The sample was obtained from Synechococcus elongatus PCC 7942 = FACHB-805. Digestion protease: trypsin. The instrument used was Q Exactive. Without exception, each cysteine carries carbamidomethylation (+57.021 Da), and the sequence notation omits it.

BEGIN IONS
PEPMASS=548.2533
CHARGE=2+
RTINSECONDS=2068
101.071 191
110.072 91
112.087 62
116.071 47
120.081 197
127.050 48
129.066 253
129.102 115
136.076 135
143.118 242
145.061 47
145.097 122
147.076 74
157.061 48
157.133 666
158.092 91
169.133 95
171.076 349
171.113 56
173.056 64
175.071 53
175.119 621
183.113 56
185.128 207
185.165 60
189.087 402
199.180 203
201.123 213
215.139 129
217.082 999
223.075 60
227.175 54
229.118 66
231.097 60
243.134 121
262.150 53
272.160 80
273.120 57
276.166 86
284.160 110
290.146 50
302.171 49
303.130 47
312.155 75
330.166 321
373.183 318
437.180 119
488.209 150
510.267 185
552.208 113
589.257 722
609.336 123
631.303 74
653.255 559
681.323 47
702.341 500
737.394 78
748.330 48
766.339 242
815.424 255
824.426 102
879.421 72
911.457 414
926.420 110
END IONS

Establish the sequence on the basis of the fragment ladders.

The precursor, m/z 548.2533 with charge state 2+, has neutral mass 1094.492 Da.

y series from the C-terminal end, starting value H2O + H+ (19.018):
y1 175.119: +156.101 = R
y2 290.146: +115.027 = D
y3 437.180: +147.034 = M(+15.99)
y4 552.208: +115.028 = D
y5 653.255: +101.047 = T
y6 766.339: +113.084 = L/I
y7 879.421: +113.082 = L/I
From the final y ion to the whole peptide (MH+): 216.08 = tentatively D + T, or E + S, order unknown

From the N-terminus, the b series, with one proton (1.007) as its origin:
b2 217.082: +216.075 = tentatively D + T, or E + S, order unknown
b3 330.166: +113.084 = L/I

Result: <gap 216.075>LLTDM(ox)DR, incomplete where a mass is shown. L stands for leucine or isoleucine, which have the same mass.

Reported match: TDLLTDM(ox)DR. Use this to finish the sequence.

216.075 = TD (calculated 216.075)
The peptide's calculated mass is 1094.491 Da.

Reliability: 99%
Fragment matches: 112.087 (immonium R-NH3); 158.092 (y1-NH3); 175.119 (y1); 189.087 (a2); 217.082 (b2); 273.120 (y2-NH3); 290.146 (y2); 302.171 (a3); 312.155 (b3-H2O); 330.166 (b3); 373.183 (y3-CH4SO); 437.180 (y3); 488.209 (y4-CH4SO); 552.208 (y4); 589.257 (y5-CH4SO); 653.255 (y5); 702.341 (y6-CH4SO); 748.330 (y6-H2O); 766.339 (y6); 815.424 (y7-CH4SO); 879.421 (y7)